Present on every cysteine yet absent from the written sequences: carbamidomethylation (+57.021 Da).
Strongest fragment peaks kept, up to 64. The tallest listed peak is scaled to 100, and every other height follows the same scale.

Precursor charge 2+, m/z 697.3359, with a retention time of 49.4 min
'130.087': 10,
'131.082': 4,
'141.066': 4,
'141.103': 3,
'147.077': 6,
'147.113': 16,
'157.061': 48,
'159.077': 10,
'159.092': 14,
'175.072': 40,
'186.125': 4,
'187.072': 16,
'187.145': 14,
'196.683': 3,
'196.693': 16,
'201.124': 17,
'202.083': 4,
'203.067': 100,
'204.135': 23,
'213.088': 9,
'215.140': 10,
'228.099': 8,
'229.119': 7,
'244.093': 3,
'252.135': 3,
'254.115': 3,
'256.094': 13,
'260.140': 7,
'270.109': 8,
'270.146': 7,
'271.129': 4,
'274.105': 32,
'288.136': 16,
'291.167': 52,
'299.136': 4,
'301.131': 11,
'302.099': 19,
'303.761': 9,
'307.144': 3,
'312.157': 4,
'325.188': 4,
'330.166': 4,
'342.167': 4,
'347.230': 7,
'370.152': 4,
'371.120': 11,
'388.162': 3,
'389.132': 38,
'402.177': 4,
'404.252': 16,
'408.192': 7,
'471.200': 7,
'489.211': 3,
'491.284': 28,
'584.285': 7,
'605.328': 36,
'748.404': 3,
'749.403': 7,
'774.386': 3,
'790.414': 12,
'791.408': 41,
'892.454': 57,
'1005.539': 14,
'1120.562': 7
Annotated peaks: y1-NH3 130.087; y1 147.113; int(DA-CO) 159.077; immonium W 159.092; a2 175.072; y2-H2O 186.125; int(DA) 187.072; int(LT-CO) 187.145; int(SL) 201.124; int(NS) 202.083; b2 203.067; y2 204.135; int(LT) 215.140; int(DL) 229.119; b3-H2O 256.094; int(TW-CO) 260.140; b3 274.105; int(TW) 288.136; y3 291.167; int(WN) 301.131; int(DAD) 302.099; int(DLT-H2O) 312.157; int(DLT) 330.166; int(WNS-H2O) 370.152; b4-H2O 371.120; int(WNS) 388.162; b4 389.132; int(TWN) 402.177; y4 404.252; int(TWNS) 489.211; y5 491.284; y6 605.328; y7-NH3 774.386; y7 791.408; y8 892.454; y9 1005.539; y10 1120.562
Putative peptide: SDADLTWNSLSGK, almost certain
Modified residues: none
Molecular formula: C59H92N16O23
Calculated monoisotopic mass: 1392.6521 Da
Explained intensity: 78%
Protein's organism: Equus caballus
Measured neutral mass: 1392.657 Da
Order not shown by the fragments: S1-D2

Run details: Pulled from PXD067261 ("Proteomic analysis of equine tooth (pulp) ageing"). Sample source (organism): Equus caballus. Conditions of this sample: material: dental pulp of cheek tooth; extract: guanidine hydrochloride extract. Protease for the digest: trypsin. Instrument used: Q Exactive HF.